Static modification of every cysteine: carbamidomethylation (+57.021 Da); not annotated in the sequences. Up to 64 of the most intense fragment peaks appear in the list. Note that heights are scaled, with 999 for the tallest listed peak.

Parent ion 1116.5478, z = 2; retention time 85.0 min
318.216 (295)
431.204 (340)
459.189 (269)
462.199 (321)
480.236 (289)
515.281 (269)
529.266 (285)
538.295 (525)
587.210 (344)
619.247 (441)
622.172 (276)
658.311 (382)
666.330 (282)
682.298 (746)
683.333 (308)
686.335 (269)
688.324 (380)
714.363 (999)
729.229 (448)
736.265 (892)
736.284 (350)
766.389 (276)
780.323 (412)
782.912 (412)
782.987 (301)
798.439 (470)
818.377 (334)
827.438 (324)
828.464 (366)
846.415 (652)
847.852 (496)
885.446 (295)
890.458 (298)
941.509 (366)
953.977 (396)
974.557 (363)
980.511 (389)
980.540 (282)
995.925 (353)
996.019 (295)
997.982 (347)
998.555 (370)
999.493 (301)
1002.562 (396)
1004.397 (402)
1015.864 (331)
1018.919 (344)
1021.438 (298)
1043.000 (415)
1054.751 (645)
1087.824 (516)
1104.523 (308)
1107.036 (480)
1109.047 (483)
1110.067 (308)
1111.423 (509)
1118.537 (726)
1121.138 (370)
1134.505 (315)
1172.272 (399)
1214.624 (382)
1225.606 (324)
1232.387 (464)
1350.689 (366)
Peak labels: 736.265 y_7, 1021.438 y_10 +TAI, 1134.505 y_11 +I, 714.363 b_7, 827.438 b_8 +I, 999.493 b_10 +GD, 1004.397 y_10-NH3
Proposed peptide: AALANLCIGDVITAIDGENTSN - favoured
Measured neutral mass: 2231.081 Da

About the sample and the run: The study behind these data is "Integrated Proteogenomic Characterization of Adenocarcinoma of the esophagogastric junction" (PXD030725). Biological source: Homo sapiens. The sample: material: esophagogastric junction tissue. The protease used was trypsin. Mass spectrometer used: autoflex.